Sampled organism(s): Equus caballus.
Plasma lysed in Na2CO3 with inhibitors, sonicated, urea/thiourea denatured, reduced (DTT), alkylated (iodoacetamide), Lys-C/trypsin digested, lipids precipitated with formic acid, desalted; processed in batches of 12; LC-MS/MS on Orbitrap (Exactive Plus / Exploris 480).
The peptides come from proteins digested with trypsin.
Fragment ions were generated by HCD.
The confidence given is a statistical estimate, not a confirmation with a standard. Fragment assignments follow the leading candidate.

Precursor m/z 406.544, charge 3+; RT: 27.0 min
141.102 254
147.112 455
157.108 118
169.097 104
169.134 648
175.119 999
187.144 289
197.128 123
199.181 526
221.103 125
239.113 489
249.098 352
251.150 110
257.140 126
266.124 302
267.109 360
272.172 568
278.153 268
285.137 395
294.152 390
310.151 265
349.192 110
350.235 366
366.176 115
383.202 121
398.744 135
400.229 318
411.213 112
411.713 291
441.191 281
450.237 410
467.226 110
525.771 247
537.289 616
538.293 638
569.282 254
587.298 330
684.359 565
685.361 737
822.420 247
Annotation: {"175.119": "y1 +R", "272.172": "y2 +P", "400.229": "y3 +Q", "537.289": "y4 +H", "684.359": "y5 +F", "411.213": "y6++ +H", "169.097": "b2 +AP", "157.108": "y1-H2O", "383.202": "y3-NH3", "467.226": "y7-NH3++", "141.102": "a2", "366.176": "int(VEH)"}
Best match: APVEHFHQPR
Probability: 99%
Formula: C55H80N18O14 | Explained intensity: 30% | Bond coverage: 7 of 9 | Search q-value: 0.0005 | Protein match: Alpha-2-macroglobulin (A2M, F6RI47) | Protein's organism: Equus caballus | Measured neutral mass: 1216.610 Da